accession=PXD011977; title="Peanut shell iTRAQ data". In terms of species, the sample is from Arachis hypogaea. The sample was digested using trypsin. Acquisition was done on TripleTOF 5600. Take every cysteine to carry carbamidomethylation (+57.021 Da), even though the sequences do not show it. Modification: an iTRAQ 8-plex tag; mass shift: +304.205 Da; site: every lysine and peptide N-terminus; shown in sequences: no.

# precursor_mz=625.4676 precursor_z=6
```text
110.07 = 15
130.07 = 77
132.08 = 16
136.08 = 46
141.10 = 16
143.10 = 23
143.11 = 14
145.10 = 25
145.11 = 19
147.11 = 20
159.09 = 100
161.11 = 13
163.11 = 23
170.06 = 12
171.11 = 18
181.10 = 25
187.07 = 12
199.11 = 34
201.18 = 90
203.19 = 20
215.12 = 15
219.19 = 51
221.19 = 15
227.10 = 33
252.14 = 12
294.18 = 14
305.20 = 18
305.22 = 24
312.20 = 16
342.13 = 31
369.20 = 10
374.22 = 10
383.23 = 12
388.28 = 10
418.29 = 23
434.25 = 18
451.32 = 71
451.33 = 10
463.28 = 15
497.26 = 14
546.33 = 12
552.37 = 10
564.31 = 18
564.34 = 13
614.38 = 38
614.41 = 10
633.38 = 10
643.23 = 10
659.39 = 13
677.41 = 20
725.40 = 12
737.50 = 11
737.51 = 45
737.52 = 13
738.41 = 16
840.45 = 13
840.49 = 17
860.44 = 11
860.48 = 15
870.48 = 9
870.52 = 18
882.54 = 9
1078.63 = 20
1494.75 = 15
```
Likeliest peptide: KPEDWDDEEDGEWTAPTIANPEYK (0.90)
Modified residues: only the fixed ones
Molecular formula: C146[13C]21H247N38[15N]3O56
Calculated monoisotopic mass: 3746.8356 Da
Error: -19.6 ppm
Measured neutral mass: 3746.762 Da
Residues whose order the peaks leave open: P2-D4, W5-D7, E8-N20, P21-E22
Peak labels: 159.09: W immonium, 451.32: y1, 136.08: Y immonium, 614.38: y2, 342.13: int(PED), 1078.63: b4, 840.49: y4, 1494.75: b7, 737.52: b1, 725.40: y3-H2O, 383.23: int(APTI), 643.23: int(PEDWD)